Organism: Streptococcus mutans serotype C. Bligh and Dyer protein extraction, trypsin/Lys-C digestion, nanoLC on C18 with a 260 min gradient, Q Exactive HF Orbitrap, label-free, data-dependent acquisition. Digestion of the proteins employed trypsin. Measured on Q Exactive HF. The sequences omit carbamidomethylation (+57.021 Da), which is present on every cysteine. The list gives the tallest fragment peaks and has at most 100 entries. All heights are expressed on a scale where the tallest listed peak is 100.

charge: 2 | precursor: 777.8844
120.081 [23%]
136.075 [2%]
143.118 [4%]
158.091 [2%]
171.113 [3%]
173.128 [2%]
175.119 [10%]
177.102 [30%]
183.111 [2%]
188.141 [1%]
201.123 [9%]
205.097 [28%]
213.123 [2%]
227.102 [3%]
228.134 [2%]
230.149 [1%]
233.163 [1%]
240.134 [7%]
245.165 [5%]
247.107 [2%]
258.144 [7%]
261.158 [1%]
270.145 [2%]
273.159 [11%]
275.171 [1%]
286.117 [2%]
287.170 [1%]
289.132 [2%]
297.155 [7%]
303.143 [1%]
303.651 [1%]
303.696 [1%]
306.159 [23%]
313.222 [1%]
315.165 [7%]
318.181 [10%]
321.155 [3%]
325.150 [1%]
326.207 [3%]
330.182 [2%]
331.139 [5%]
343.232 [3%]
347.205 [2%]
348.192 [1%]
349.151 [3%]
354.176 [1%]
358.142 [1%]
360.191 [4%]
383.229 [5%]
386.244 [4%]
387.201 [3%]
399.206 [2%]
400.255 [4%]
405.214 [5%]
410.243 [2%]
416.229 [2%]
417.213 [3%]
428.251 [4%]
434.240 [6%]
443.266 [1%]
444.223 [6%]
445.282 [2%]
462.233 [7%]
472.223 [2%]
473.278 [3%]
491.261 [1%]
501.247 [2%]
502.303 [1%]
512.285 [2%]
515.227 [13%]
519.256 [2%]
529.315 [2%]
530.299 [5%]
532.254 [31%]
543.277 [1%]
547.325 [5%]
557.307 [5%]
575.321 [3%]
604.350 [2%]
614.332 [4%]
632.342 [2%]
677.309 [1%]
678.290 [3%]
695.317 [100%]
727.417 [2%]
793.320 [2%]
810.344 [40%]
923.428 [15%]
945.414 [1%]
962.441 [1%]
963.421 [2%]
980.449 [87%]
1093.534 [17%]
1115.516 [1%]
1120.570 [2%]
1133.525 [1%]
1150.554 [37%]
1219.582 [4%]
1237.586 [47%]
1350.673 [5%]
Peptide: GFLSGLGIDYPEMR, probability 0.99
Calculated monoisotopic mass: 1553.7548 Da
Error: -0.4 ppm
Intensity explained: 84%
Backbone bonds with an ion: 12 of 13
Protein match: Penicillin-binding protein 1a membrane carboxypeptidase (pbp1a, Q8DVL4)
Residues: 441-454
Taxon: Streptococcus mutans
Precursor neutral mass: 1553.754 Da
Order taken from the database: G1-F2
Explained peaks:
imm(F)	120.081
imm(Y)	136.075
internal-GL-CO	143.118
y(1)-NH3	158.091
internal-GL	171.113
internal-LS-CO	173.128
y(1)	175.119
a(2)	177.102
internal-LS-H2O	183.111
internal-LS	201.123
b(2)	205.097
internal-PE	227.102
internal-GLG	228.134
internal-FL-CO	233.163
internal-LSG-H2O	240.134
internal-LSG	258.144
internal-FL	261.158
y(2)-NH3	289.132
y(2)	306.159
internal-SGLG	315.165
b(3)	318.181
internal-FLS-H2O	330.182
internal-FLS	348.192
internal-PEM	358.142
b(4)-H2O	387.201
b(4)	405.214
a(5)	434.240
b(5)-H2O	444.223
b(5)	462.233
y(4)-NH3	515.227
y(4)	532.254
a(6)	547.325
b(6)-H2O	557.307
b(6)	575.321
b(7)-H2O	614.332
b(7)	632.342
y(5)-H2O	677.309
y(5)-NH3	678.290
y(5)	695.317
b(8)-H2O	727.417
y(6)-NH3	793.320
y(6)	810.344
y(7)	923.428
y(8)-H2O	962.441
y(8)-NH3	963.421
y(8)	980.449
y(9)	1093.534
b(11)	1120.570
y(10)-NH3	1133.525
y(10)	1150.554
y(11)-H2O	1219.582
y(11)	1237.586
y(12)	1350.673